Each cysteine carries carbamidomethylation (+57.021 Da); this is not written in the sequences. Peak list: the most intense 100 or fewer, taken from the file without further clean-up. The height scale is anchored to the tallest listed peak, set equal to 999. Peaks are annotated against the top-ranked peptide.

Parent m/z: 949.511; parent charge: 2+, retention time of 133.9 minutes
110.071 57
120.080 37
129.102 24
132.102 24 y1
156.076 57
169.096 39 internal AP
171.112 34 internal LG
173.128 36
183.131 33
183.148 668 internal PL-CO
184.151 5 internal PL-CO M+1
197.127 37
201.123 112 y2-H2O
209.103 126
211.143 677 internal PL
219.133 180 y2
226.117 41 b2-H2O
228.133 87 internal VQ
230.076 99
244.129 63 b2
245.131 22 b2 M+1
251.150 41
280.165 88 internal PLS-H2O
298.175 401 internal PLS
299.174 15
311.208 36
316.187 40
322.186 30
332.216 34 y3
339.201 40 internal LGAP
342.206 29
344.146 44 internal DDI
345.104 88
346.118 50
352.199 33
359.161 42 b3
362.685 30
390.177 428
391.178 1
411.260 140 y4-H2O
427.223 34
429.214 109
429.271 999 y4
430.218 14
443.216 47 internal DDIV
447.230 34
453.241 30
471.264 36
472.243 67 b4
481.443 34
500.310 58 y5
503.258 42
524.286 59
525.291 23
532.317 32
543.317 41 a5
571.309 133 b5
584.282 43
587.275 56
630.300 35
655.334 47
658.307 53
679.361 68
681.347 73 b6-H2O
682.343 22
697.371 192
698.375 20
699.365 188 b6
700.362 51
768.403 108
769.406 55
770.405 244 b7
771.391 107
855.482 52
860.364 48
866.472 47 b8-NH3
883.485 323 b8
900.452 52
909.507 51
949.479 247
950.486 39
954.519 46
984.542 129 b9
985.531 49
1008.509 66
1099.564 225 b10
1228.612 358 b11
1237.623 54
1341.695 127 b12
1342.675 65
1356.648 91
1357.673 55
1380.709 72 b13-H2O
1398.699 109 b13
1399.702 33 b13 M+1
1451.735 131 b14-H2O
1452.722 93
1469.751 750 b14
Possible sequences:
1. KDDIVQAITDELGAPLSL	99%
Molecular formula: C83H140N20O30
Intensity explained: 65%
Species: Staphylococcus aureus
Precursor neutral mass: 1897.007 Da
Cleavage: one end was not made by the enzyme

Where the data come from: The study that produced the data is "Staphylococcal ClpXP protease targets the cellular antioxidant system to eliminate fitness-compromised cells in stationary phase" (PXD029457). The sample under study is from Staphylococcus aureus. The digesting enzyme was trypsin. Measured on Orbitrap Fusion Lumos.